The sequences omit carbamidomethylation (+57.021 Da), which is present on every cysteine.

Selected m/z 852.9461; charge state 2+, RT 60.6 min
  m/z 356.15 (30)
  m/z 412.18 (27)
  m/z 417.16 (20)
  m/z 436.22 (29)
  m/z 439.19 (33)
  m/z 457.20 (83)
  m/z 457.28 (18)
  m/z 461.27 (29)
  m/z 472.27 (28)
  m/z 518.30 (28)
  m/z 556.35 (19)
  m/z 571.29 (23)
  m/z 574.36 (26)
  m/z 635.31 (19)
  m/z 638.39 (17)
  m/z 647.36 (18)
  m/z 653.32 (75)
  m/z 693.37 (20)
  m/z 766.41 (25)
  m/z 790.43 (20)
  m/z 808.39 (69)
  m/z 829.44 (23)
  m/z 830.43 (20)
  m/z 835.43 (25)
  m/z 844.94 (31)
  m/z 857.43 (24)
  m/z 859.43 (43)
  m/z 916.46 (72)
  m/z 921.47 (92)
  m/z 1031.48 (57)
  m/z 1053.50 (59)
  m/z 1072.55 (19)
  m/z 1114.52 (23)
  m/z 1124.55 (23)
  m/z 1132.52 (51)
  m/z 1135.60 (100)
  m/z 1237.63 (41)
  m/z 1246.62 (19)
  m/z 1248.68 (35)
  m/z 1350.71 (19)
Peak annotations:
356.15 b3+
436.22 y4+
439.19 b4-H2O+
457.20 b4+
653.32 b6-H2O+
693.37 y7+
766.41 b7-H2O+
808.39 y8+
921.47 y9+
1135.60 y11+
1248.68 y12+
Proposed peptide: (+26)-TNNTLTIIDSGIGMTK, 40%
Neutral mass: 1703.878 Da

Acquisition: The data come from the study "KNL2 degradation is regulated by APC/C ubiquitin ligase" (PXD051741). The sample was obtained from Arabidopsis thaliana. The protease here was trypsin. The measurements were made on maXis.